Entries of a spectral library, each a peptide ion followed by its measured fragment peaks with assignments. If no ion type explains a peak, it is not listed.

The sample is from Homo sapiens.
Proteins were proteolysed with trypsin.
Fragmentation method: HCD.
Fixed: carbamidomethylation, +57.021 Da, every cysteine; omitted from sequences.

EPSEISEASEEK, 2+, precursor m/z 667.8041
<peaks>
102.056|85 "a1"
129.102|107 "y1-H2O"
130.087|80 "y1-NH3"
147.113|177 "y1"
189.087|112 "internal SE-CO"
199.071|151 "internal SE-H2O"
199.107|60 "a2"
209.092|174 "b2-H2O"
217.082|626 "internal SE"
258.145|150 "y2-H2O"
276.156|180 "y2"
296.125|101 "b3-H2O"
330.165|79 "internal SEI"
387.188|48 "y3-H2O"
425.167|395 "b4-H2O"
492.233|178 "y4"
538.252|90 "b5-H2O"
563.268|209 "y5"
603.283|57 "y11^2"
692.311|168 "y6"
761.331|60 "y7-H2O"
779.343|999 "y7"
892.426|389 "y8"
1021.471|48 "y9"
1108.503|137 "y10"
</peaks>
Confidence: 99%